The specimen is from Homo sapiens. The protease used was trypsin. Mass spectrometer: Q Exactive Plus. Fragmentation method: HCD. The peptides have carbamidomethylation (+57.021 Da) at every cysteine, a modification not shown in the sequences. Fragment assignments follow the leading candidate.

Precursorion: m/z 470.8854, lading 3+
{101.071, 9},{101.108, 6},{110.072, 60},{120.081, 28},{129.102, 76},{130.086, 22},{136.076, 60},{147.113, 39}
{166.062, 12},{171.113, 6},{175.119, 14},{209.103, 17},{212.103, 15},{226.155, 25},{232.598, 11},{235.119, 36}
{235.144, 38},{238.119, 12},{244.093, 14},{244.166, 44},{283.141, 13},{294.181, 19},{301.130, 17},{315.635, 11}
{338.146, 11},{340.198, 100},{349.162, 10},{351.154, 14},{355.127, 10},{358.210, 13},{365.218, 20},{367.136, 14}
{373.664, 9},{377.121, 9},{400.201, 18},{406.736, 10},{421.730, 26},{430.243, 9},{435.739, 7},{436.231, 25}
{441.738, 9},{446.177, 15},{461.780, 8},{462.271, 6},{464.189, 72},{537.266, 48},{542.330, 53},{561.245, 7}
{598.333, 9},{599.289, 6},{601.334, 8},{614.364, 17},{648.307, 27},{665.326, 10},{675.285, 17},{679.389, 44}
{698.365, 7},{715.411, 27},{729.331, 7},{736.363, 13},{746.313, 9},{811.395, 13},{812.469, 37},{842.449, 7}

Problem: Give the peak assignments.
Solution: y1 +K at 147.113, y2 +F at 294.181, y3 +A at 365.218, y5 +GD at 537.266, y6 +Q at 665.326, y7 +A at 736.363, b2 +PH at 235.119, b3 +N at 349.162, b4 +D at 464.189, b4(2+) at 232.598, b5 +P at 561.245, b6 +N at 675.285, b6(2+) at 338.146, b7(2+) +A at 373.664, y1-H2O at 129.102, y1-NH3 at 130.086, b4-H2O at 446.177, int(GDA) at 244.093, int(PNA) at 283.141, int(HND) at 367.136, imm(Q) at 101.071, imm(K) at 101.108, imm(H) at 110.072, imm(F) at 120.081

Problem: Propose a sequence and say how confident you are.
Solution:
- PHNDPNAQGDAFK (confident)